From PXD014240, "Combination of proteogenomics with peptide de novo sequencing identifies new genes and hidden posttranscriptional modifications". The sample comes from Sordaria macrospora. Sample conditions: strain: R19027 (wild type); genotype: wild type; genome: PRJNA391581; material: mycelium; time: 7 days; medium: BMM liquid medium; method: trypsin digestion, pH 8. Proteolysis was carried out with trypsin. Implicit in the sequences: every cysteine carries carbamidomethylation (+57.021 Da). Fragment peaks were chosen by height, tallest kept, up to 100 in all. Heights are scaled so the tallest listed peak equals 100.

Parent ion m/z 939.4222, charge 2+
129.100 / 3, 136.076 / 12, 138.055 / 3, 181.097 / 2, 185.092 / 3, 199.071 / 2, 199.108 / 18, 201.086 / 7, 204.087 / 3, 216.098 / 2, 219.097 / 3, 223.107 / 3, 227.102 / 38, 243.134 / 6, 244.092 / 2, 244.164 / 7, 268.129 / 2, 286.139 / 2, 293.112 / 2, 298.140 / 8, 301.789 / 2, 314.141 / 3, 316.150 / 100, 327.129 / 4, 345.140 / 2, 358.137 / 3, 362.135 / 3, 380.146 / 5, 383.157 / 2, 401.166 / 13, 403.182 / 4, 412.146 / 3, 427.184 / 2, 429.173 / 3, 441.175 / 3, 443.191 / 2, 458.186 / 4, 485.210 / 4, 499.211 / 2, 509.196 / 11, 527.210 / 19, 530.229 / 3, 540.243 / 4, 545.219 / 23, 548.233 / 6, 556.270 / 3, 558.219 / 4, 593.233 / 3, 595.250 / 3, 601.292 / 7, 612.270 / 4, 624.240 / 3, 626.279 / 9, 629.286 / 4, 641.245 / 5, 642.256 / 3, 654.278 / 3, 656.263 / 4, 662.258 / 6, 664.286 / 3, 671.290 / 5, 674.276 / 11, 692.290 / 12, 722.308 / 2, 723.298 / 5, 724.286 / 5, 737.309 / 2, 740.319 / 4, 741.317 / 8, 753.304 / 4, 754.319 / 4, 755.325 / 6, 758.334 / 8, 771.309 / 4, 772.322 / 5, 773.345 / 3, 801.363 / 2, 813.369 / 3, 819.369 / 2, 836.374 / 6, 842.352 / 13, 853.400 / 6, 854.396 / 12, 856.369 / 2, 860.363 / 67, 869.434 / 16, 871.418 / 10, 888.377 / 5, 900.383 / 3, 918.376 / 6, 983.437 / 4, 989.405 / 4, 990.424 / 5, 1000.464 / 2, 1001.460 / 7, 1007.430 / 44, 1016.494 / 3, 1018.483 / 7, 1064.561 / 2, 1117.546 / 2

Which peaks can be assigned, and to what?
219.097 -> y2+, 316.150 -> y3+, 403.182 -> y4+, 662.258 -> y7+, 860.363 -> y9+, 1007.430 -> y10+, 243.134 -> b2+, 556.270 -> b5+, 871.418 -> b8+, 1018.483 -> b9+, 201.086 -> y2-H2O+, 298.140 -> y3-H2O+, 842.352 -> y9-H2O+, 654.278 -> b6-NH3+, 755.325 -> b7-NH3+, 853.400 -> b8-H2O+, 854.396 -> b8-NH3+, 1000.464 -> b9-H2O+, 1001.460 -> b9-NH3+, 181.097 -> internal PT-H2O, 185.092 -> internal SP, 199.108 -> internal PT, 216.098 -> internal QD-CO, 227.102 -> internal PE, 244.092 -> internal QD, 268.129 -> internal PTS-H2O, 286.139 -> internal PTS, 327.129 -> internal QDT-H2O, 345.140 -> internal QDT, 358.137 -> internal NQD, 401.166 -> internal PTSD, 429.173 -> internal ANQD, 443.191 -> internal EANQ, 458.186 -> internal PTSDG, 545.219 -> internal PTSDGS

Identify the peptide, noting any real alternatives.
IEANQDTVFPTSDGSPEA (high, 99%)

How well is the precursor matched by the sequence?
By calculation the m/z is 939.4236, which means an error of -1.5 ppm.

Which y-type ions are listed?
y2, y3, y4, y7, y9 and y10.

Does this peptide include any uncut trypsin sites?
Zero missed sites.

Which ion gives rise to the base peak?
It is y3+ at m/z 316.150: the last 3 residues (PEA), charge 1+.